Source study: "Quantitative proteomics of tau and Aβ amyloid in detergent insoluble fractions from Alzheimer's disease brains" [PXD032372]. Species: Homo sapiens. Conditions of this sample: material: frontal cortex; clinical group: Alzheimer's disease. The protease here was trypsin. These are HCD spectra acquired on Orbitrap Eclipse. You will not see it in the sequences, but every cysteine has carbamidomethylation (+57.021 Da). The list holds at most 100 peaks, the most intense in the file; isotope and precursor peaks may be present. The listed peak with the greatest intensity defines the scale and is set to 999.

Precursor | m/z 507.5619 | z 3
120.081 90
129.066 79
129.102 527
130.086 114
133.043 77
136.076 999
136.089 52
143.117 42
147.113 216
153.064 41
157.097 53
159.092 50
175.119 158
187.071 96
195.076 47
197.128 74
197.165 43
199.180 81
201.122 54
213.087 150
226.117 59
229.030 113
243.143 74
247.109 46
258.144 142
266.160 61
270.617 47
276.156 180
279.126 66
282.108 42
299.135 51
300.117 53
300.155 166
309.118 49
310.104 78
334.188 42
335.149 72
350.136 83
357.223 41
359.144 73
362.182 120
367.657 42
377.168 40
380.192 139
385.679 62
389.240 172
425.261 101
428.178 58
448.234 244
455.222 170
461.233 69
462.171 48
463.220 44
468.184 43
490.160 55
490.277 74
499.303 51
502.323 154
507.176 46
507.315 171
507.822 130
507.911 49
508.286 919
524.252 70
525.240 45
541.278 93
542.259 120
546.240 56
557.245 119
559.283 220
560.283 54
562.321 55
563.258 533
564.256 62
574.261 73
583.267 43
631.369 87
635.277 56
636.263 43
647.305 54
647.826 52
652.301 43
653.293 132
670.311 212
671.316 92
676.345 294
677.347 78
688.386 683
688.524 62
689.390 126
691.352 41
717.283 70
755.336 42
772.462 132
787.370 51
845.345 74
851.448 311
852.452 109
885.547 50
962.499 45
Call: SFHGQCQLDLCR
Assignment confidence: secure
Formula: C62H97N21O20S2 | Bond coverage: 7 of 11 | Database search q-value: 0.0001 | Protein match: Zinc finger CCCH domain-containing protein 7A (ZC3H7A, Q8IWR0) | Residues: 625-636 | Protein's organism: Homo sapiens | Order not fixed by the main ion series: S1-Q5
Fragment assignments:
120.08,imm(F)
133.04,imm(C(cam))
175.12,y1
270.62,b5-NH3++
279.13,b5++
335.15,y2
350.14,b6-H2O++
359.14,b6++
448.23,y3
546.24,y4-NH3
557.25,b5
563.26,y4
564.26,y4 iso1
635.28,y10-NH3++
676.35,y5
677.35,y5 iso1
717.28,b6
787.37,y6-NH3
845.35,b7
Looks chimeric with: KNPDSQYGELIEK (3+, m/z 507.59): y1 147.11, b2 243.14, y2 276.16, y3 389.24, b4 455.22, y4 502.32, b5 542.26, y5 631.37, b6 670.31, y6 688.39, y7 851.45